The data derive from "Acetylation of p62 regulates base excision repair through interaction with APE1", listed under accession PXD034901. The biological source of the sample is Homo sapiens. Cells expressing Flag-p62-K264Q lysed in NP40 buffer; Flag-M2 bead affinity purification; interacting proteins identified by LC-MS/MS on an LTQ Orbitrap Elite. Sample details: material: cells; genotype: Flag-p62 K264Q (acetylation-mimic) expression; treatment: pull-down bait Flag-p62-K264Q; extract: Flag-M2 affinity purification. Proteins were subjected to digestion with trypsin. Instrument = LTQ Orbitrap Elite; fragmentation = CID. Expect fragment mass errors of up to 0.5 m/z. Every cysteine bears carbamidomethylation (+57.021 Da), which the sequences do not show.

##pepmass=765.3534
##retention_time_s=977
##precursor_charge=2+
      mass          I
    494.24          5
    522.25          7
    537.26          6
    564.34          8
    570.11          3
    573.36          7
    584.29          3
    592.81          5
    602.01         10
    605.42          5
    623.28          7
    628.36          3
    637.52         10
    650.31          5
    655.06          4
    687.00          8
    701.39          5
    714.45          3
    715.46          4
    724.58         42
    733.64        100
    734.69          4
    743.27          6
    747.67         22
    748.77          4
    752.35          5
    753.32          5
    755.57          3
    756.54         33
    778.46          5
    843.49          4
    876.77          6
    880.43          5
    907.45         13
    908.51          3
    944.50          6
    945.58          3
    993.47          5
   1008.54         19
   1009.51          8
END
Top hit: [Formyl]-EVAGHTEQLQM[Oxidation]SR (0.85); or anything else (0.15)
Mods: formylation on the N-terminus and oxidation on M11 | Precursor error: -1.1 ppm | Explained intensity: 36% | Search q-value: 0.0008 | Protein: Keratin, type I cytoskeletal 19 (KRT19, P08727) | Residues: 281-293 | Species: Homo sapiens | Observed mass: 1528.692 Da | Residues the ladder does not order: E1-V2, G4-H5, Q10-R13
Assignments:
* 756.54 = precursor-H2O^2
* 1008.54 = y8
* 907.45 = y7
* 637.52 = y11^2
* 602.01 = y10^2
* 1009.51 = y8 iso1
* 623.28 = b6
* 522.25 = b5
* 537.26 = y4
* 752.35 = b7
* 650.31 = y5
* 778.46 = y6
* 993.47 = b9
* 880.43 = b8
* 494.24 = a5
* 908.51 = y7 iso1